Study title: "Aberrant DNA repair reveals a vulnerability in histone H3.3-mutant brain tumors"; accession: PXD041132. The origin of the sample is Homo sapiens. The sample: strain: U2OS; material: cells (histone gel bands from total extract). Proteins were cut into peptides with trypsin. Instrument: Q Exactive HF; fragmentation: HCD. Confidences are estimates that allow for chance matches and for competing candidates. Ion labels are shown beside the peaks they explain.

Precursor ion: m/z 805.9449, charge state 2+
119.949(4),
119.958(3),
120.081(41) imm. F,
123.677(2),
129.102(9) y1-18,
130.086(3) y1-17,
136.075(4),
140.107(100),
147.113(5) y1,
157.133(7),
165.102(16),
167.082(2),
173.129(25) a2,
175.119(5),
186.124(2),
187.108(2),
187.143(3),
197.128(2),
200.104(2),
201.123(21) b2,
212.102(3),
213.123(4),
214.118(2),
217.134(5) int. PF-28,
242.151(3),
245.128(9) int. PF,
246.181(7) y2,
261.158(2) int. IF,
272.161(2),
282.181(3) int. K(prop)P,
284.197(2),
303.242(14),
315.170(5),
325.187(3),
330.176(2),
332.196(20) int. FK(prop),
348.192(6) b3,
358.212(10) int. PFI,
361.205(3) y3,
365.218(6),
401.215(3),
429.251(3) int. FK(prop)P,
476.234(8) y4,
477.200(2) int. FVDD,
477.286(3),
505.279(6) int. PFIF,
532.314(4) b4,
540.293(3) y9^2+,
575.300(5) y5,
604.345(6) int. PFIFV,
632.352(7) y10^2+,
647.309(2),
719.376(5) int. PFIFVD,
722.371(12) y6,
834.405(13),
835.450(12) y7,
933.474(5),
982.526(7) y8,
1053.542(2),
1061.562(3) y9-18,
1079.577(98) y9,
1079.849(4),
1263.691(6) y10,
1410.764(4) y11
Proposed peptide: SIFK(prop)PFIFVDDVK
Match probability: 90%
Calculated monoisotopic mass: 1609.8756 Da
Precursor error: -0.2 ppm
Matched intensity: 61%
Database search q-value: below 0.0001
Precursor neutral mass: 1609.875 Da
Residues the ladder does not order: S1-I2